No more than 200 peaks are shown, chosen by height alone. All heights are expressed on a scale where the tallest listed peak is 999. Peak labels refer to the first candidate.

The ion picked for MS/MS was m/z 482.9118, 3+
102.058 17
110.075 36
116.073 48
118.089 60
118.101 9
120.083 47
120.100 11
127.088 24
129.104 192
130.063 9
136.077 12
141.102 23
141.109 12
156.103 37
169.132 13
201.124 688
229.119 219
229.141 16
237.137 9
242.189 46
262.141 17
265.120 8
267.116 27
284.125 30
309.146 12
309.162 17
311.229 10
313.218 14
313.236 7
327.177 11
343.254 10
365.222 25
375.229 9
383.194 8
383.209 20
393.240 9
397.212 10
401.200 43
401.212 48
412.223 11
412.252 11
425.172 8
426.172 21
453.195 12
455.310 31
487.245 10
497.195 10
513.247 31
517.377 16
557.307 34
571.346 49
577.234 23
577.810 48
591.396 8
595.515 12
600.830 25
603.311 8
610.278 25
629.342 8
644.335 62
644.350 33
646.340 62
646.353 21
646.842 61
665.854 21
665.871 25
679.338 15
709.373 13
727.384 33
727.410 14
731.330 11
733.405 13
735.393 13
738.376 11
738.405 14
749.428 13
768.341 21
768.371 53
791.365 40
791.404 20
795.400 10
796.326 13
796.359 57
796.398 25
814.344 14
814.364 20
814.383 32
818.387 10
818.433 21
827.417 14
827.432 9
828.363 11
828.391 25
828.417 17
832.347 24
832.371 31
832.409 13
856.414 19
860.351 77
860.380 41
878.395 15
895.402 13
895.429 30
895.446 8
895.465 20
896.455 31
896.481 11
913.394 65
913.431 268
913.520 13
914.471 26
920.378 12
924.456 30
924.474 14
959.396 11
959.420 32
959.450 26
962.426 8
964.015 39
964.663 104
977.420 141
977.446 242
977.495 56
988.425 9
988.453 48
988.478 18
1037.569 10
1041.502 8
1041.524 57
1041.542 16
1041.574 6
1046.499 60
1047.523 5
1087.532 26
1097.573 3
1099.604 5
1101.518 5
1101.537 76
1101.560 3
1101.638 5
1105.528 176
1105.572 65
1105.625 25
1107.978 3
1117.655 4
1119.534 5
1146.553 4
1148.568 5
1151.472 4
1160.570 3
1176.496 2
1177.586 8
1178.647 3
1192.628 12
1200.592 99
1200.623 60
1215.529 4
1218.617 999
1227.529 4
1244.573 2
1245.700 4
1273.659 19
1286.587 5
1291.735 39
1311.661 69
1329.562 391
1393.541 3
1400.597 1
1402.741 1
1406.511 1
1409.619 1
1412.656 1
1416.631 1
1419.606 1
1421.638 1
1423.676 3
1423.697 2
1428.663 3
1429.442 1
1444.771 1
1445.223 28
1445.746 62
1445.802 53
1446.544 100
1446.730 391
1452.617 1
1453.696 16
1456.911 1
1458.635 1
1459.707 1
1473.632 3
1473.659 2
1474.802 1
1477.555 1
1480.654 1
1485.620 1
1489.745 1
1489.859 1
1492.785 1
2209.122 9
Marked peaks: y1 118.09 | y4 401.20 | y5 557.31 | y6 644.34 | y7 791.37 | y8 920.38 | y9 977.45 | y10 1105.53 | y11 1218.62 | b2 229.12 | b9 1046.50 | b11 1200.59 | y4-H2O 383.19 | y8-CH4SO 856.41 | y9-CH4SO 913.43 | y9-H2O 959.42 | y10-CH4SO 1041.52 | y10-H2O 1087.53 | b12-H2O 1311.66 | a2 201.12 | parent 1446.73 | internal IK 242.19 | internal PGE 284.13 | imm E 102.06
Peptide call: DIIKGEM[+15.9949]SRPGEV
Confidence: confident, 99%
Mods: oxidation on M7
Calculated monoisotopic mass: 1445.7184 Da
Bond coverage: 10 of 12
Protein match: Prosaposin (PSAP, P07602)

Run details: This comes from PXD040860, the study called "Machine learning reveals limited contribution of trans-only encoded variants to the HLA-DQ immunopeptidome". Organism(s): Homo sapiens. The sample: run type: fraction series; strain: IHW09072; material: HLA-homozygous B lymphoblastoid cells; medium: RPMI with 15% fetal bovine serum and sodium pyruvate; extract: HLA-DQ-bound peptides (SPVL3 antibody affinity eluate); fraction: RP-HPLC fraction 19. The peptides went into the measurement without being digested by a protease. Measurements were performed with TripleTOF 5600 as the instrument.